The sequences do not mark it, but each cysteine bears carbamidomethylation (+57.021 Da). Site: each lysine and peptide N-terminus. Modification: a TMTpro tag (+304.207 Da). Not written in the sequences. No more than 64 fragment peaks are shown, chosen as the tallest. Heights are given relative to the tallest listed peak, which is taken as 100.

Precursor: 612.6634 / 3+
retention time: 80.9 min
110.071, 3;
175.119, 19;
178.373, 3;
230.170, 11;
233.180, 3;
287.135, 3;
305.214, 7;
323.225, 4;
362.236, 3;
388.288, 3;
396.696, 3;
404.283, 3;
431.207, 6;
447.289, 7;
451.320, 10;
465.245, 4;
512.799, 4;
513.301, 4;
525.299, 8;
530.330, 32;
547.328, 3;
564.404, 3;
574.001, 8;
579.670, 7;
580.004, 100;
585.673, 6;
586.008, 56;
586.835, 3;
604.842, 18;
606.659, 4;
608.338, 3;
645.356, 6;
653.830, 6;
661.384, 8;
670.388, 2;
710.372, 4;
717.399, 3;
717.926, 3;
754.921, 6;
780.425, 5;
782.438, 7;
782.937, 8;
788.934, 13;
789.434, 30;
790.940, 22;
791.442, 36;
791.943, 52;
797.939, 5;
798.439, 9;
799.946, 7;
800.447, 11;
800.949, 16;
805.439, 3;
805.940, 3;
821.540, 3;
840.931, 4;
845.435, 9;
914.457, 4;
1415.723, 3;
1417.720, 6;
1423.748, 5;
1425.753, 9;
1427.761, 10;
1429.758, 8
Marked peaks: 175.12 -> y1, 287.14 -> y2-NH3, 305.21 -> cleaved tag, 447.29 -> b3-H3PO4^2, 513.30 -> y4-NH3, 530.33 -> y4, 547.33 -> b5-H3PO4^2, 580.00 -> prec-H3PO4^3, 604.84 -> b6-H3PO4^2, 606.66 -> prec-H2O^3, 645.36 -> y5, 653.83 -> b6^2, 661.38 -> b7-H3PO4^2, 710.37 -> b7^2, 717.93 -> b8-H3PO4^2, 845.44 -> y7, 914.46 -> y8-H3PO4
Matches:
1. SKS(+79.97)AEDLLER, moderate, 80%
2. S(+79.97)KSAEDLLER, very weak, 15%
From protein: Protein Shroom3 (Shroom3, Q9QXN0) | Residues: 1217-1226 | Taxon: Mus musculus | Precursor neutral mass: 1834.968 Da

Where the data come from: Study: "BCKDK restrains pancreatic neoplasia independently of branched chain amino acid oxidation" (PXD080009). The biological material was derived from Mus musculus. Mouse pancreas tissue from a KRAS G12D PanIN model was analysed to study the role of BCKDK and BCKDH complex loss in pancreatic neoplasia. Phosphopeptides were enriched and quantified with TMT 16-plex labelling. Pancreas ground under liquid nitrogen, lysed with SDC, S-trap tryptic digestion, TMTpro 16-plex labelling, Fe-NTA phosphopeptide enrichment, nanoLC Orbitrap Fusion Lumos with FAIMS, DDA hrMS2. Sample details: material: pancreas tissue; extract: phosphopeptide enrichment (Fe-NTA). Digest: trypsin. Acquisition: HCD on Orbitrap Fusion Lumos.